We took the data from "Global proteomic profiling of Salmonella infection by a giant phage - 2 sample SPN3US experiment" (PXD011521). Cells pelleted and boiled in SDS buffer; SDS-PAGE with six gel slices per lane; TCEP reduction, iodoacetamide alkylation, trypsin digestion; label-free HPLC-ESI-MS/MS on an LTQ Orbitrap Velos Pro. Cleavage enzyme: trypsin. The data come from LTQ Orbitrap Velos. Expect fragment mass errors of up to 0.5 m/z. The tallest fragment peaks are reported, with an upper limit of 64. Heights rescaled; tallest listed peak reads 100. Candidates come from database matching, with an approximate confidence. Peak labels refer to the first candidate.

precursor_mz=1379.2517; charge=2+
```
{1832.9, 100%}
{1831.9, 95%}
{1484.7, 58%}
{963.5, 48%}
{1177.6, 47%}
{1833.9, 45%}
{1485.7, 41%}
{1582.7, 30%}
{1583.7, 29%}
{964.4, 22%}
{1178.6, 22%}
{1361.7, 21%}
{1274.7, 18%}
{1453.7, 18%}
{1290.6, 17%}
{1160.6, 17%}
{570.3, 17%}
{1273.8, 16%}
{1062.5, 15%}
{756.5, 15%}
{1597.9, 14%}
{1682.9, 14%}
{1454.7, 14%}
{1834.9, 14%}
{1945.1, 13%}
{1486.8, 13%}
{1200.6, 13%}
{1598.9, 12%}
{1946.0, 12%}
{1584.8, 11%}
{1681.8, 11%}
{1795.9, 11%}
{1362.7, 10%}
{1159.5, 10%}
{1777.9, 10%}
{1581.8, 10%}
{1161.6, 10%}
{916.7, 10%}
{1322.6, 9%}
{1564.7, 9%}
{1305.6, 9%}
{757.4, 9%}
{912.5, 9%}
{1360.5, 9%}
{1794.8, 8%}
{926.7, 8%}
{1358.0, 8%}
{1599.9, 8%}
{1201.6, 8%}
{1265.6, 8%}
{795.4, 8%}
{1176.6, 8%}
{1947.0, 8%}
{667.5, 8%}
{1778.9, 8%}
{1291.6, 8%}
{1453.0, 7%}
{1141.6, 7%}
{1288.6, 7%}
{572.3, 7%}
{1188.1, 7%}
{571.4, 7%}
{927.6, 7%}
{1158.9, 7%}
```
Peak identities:
mz,ion
570.3,y5
756.5,y6 +W
912.5,y8 +GV
1200.6,y10 +QC[+57.0215]
1484.7,y13 +GQV
1597.9,y14 +I
1831.9,y16 +PH
916.7,y16++
1945.1,y17 +L
572.3,b5
926.7,b8 +LQL
1160.6,b10 +PH
1273.8,b11 +I
667.5,b6-H2O
795.4,b7-H2O
571.4,y5 13C
757.4,y6 13C
1161.6,b10 13C
1201.6,y10 13C
1485.7,y13 13C
1598.9,y14 13C
1832.9,y16 13C
1946.0,y17 13C
Leading candidate: LTMLLLQLPHIGQVQC[+57.0215]GVWPAQVR [0.90]
Modifications: carbamidomethylation on C16
Formula: C125H205N35O31S2
Precursor mass error: -3.4 ppm
Matched intensity: 46%
Cleavages seen: 9 of 23
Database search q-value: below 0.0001
Order not shown by the fragments: L1-L5, L6-Q7, P9-H10, G12-V14, Q15-C16, G17-V18, P20-R24